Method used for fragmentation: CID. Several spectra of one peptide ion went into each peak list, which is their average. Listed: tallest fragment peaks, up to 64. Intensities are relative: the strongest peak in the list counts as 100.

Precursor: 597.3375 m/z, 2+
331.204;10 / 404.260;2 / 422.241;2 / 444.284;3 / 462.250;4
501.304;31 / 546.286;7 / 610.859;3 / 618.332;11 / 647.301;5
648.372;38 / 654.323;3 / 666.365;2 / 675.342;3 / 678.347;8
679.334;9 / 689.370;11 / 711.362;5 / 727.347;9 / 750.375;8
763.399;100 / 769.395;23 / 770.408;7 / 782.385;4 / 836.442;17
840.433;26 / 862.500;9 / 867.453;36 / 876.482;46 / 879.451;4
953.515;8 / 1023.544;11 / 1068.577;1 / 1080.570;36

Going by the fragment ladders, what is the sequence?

At charge 2+, a precursor m/z of 597.3375 gives a neutral mass of 1192.660 Da.

y ions read from the C-terminal end; the starting point is water plus a proton (19.018):
y 331.204: +312.186 = perhaps R + R
y 444.284: +113.080 = L/I
y 501.304: +57.020 = G
y 648.372: +147.068 = F
y 763.399: +115.027 = D
y 876.482: +113.083 = L/I
y 1023.544: +147.062 = F
y 1080.570: +57.026 = G
Step from the last y ion to MH+: 113.10 = L/I

b series (read from the N-terminus; start 1.007, a proton):
b 546.286: +545.279 = an unread stretch
b 750.375: +204.089 = a mass that would fit F + G

Reading, N- to C-terminus: LGFLDFGL<312.186> (unresolved stretches are given as masses). Any L could be I.

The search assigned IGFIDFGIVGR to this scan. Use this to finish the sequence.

312.186 = VGR (calculated 312.191)
Calculated mass 1192.660 Da; observed 1192.660 Da.

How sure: very strong, 99%
Assigned peaks:
ion	m/z
y3	331.204
y4	444.284
y5	501.304
b5	546.286
y6	648.372
b6-18	675.342
b7	750.375
y7	763.399
y8	876.482
y9	1023.544
y10	1080.570